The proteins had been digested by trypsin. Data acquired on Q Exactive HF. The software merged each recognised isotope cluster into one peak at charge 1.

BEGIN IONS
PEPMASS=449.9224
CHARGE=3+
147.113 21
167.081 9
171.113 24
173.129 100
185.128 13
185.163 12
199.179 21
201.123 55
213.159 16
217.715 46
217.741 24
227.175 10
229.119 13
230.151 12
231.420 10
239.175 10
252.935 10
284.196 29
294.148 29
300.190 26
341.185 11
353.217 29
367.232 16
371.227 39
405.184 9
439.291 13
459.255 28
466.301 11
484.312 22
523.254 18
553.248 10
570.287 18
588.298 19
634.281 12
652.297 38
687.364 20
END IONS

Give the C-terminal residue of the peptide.
The residue is lysine (K).

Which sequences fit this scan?
SLVALLVETQM[Oxidation]K, 99%

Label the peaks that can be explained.
147.113 → y1
294.148 → y2
523.254 → y4
652.297 → y5
201.123 → b2
300.190 → b3
371.227 → b4
484.312 → b5
230.151 → y2-CH4SO
405.184 → y3-NH3
459.255 → y4-CH4SO
588.298 → y5-CH4SO
634.281 → y5-H2O
687.364 → y6-CH4SO
353.217 → b4-H2O
466.301 → b5-H2O
173.129 → a2
171.113 → internal VA
185.128 → internal AL
185.163 → internal LV-CO
199.179 → internal LL-CO
213.159 → internal LV
227.175 → internal LL
229.119 → internal VE
284.196 → internal LVA

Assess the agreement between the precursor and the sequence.
The error is -1.9 ppm, given a calculated m/z of 449.9233.

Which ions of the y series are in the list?
y1, y2, y4 and y5.

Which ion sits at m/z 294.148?
The ion y2 gives the peak at m/z 294.148; it corresponds to the last 2 residues (MK), charge 1+.

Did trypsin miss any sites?
None were missed.